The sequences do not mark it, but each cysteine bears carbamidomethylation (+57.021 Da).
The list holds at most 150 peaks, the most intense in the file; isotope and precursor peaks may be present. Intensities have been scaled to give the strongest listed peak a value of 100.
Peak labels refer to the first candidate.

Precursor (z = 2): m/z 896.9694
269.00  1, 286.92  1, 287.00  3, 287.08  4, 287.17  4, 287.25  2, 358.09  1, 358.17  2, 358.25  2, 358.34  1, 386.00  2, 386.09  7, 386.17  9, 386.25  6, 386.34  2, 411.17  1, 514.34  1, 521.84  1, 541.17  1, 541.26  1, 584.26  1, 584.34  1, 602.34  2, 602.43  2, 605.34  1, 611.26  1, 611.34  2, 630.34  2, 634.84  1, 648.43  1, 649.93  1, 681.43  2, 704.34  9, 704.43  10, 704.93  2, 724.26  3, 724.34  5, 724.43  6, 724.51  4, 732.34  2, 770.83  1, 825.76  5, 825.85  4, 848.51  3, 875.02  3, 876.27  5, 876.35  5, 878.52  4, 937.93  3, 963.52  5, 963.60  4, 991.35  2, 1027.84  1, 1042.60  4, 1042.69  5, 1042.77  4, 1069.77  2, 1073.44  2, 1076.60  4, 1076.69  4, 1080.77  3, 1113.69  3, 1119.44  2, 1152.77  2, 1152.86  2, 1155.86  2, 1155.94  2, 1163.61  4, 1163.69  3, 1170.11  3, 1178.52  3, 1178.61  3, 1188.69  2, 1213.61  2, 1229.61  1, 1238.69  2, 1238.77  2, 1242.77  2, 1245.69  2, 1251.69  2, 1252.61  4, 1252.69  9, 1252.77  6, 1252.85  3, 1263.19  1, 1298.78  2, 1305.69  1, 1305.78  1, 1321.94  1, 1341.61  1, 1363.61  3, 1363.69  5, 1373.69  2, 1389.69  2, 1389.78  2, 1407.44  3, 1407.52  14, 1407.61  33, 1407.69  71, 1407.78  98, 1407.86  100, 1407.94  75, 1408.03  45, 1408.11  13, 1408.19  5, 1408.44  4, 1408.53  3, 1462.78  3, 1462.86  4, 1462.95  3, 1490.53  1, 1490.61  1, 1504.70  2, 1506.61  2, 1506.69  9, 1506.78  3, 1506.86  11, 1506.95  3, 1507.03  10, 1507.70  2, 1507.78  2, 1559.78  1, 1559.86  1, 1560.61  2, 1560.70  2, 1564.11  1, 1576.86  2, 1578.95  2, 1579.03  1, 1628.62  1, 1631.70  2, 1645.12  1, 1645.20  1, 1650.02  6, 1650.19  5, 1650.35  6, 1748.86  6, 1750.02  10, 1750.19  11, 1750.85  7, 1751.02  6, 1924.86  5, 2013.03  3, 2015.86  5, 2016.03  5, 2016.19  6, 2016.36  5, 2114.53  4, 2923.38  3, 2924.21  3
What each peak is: y8+ = 848.51, y9+ +D = 963.52, y10+ +I = 1076.69, y11+ +S = 1163.61, y13+ +PF = 1407.86, y13++ = 704.43, y14+ +V = 1506.86, b3+ +NTA = 287.08, b4+ +V = 386.17, y13-H2O+ = 1389.78
Candidate peptides:
1. NTAVPFSIDEATSLISK [probable]
Calculated monoisotopic mass: 1791.9254 Da; Mass error: -0.7 ppm; Share of listed intensity explained: 17%; Bonds covered: 6 of 16; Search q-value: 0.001; Source protein: DNA-directed RNA polymerase subunit beta' (rpoC, Q6MRX5); Measured neutral mass: 1791.924 Da; Order taken from the database: N1-A3, P5-F6, E10-K17

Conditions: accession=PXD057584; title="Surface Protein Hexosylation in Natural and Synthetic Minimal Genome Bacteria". Species listed for the study: Mycoplasmoides genitalium G37 and Mycoplasma mycoides subsp. capri str. GM12. Conditions of this sample: strain: JCVI-Syn3A; material: membrane-enriched cell fraction; genotype: synthetic minimal genome; medium: SP4 medium with 3 mg/mL maltose; time: stationary phase; extract: trypsin/Lys-C digest, C18 cleanup. Enzymatic digestion was performed using trypsin. Measured on LTQ Orbitrap Velos Pro. Fragments were measured at unit resolution, so match them within 0.5 m/z.